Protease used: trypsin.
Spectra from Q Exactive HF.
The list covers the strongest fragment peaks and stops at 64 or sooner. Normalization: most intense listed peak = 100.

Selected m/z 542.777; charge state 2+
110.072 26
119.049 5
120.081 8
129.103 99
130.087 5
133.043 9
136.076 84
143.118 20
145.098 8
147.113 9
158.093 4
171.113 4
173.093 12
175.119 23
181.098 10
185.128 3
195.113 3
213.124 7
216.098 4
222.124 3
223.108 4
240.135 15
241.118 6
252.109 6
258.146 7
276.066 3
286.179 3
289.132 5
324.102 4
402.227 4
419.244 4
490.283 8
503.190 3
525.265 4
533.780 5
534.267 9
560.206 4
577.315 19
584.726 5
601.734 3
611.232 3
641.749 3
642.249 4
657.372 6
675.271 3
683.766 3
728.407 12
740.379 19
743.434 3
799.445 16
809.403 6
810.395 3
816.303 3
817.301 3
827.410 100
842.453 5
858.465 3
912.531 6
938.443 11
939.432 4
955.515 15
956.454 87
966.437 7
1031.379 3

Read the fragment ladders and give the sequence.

Given a precursor m/z of 542.777 and a charge of 2+, the neutral mass equals 1083.539 Da.

y ladder, read from the C-terminal end, beginning with water plus a proton (19.018):
y1 175.119: +156.101 = R
y3 419.244: +244.125 = maybe F + P, or L/I + M; order not shown
y4 490.283: +71.039 = A
y5 577.315: +87.032 = S
y6 740.379: +163.064 = Y
y7 827.410: +87.031 = S
y8 956.454: +129.044 = E
Interval from the last y ion to the full peptide (MH+): 128.09 = K

So far the sequence reads KESYSA<244.125>R, with masses in place of the unread parts.

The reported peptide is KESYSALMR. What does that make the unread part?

LM weighs 244.125, for the gap of 244.125.
The peptide's calculated mass is 1083.538 Da.

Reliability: 99%
What each peak is: 136.076 -> imm Y; 158.093 -> y1-NH3; 175.119 -> y1; 185.128 -> internal AL; 240.135 -> b2-H2O; 241.118 -> b2-NH3; 258.146 -> b2; 289.132 -> y2-NH3; 419.244 -> y3; 490.283 -> y4; 534.267 -> p-NH3^2+; 577.315 -> y5; 740.379 -> y6; 809.403 -> y7-H2O; 827.410 -> y7; 938.443 -> y8-H2O; 939.432 -> y8-NH3; 956.454 -> y8